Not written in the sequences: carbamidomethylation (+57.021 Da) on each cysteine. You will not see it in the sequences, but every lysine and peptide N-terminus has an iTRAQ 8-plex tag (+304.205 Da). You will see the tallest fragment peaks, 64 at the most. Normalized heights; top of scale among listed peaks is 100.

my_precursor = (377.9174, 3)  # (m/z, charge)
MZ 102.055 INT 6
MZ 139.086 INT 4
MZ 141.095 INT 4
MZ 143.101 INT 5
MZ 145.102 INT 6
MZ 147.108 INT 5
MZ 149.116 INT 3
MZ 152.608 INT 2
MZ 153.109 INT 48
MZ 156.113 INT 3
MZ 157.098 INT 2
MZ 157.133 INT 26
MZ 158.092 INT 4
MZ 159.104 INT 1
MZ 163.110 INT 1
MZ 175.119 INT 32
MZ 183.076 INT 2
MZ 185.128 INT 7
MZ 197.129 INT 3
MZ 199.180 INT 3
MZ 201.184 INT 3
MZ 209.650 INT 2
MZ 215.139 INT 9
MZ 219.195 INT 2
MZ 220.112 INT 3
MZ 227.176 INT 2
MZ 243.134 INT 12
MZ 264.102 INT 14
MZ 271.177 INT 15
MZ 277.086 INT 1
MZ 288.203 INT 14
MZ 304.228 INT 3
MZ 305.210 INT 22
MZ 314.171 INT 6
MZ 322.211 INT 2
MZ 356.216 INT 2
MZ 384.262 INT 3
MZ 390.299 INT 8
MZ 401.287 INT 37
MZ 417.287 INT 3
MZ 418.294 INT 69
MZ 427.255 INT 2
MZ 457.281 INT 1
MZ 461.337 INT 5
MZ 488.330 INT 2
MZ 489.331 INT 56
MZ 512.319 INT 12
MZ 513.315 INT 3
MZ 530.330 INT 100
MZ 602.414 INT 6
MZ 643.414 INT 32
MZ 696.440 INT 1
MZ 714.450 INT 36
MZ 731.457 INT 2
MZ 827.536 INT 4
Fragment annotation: E immonium = 102.06, internal-AI-CO = 157.13, y1-NH3 = 158.09, y1 = 175.12, internal-AI = 185.13, internal-II-CO = 199.18, internal-IE-CO = 215.14, internal-II = 227.18, internal-IE = 243.13, y2-NH3 = 271.18, y2 = 288.20, intact tag = 305.21, internal-AIE = 314.17, y5^2+ = 322.21, internal-IEI = 356.22, y3-NH3 = 384.26, a1 = 390.30, y3 = 401.29, b1 = 418.29, internal-AIEI = 427.26, a2 = 461.34, b2 = 489.33, y4-H2O = 512.32, y4 = 530.33, b3 = 602.41, y5 = 643.41, y6-H2O = 696.44, y6 = 714.45, b4 = 731.46
Potential peptides:
* IAIEIIR (0.99)
Elemental formula: C45[13C]7H94N13[15N]O13
Theoretical neutral mass: 1130.7330 Da
Precursor mass error: -2.3 ppm
Intensity explained: 81%
Bonds covered: 6 of 6
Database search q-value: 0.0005
Protein: ATP-dependent zinc metalloprotease FtsH (ftsH, A0A6B9XNC3)
Order not fixed by the main ion series: none

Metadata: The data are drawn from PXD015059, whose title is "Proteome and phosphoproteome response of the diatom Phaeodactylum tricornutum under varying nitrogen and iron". This one is from Phaeodactylum tricornutum. Conditions of this sample: material: cells. Protein digestion was performed with trypsin. Analysis was carried out on LTQ Orbitrap Velos.